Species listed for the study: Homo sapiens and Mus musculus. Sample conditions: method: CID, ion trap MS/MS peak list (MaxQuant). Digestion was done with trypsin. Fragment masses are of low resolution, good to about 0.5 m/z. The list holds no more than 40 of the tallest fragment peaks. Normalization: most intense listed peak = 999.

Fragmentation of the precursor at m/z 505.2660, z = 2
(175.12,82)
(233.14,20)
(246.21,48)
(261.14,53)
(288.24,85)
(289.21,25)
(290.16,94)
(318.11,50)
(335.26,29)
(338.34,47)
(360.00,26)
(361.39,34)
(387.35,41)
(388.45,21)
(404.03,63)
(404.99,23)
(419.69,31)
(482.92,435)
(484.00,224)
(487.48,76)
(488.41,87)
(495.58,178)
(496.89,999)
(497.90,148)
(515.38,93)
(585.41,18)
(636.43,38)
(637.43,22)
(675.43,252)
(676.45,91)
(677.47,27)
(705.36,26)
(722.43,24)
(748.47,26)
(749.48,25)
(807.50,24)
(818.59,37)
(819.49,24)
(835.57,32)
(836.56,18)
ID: (+43.01)-KYC(+57.02)QVIR
Confidence: tentative
Runners-up: K(+43.01)YC(+57.02)QVIR [tentative]
Ion assignments (best match): 175.12 (y1), 288.24 (y2), 335.26 (b2), 338.34 (y5²⁺), 387.35 (y3), 515.38 (y4), 675.43 (y5), 676.45 (y5 isotope), 705.36 (b5-NH3), 722.43 (b5), 807.50 (a6), 818.59 (b6-NH3), 819.49 (b6-NH3 isotope), 835.57 (b6), 836.56 (b6 isotope)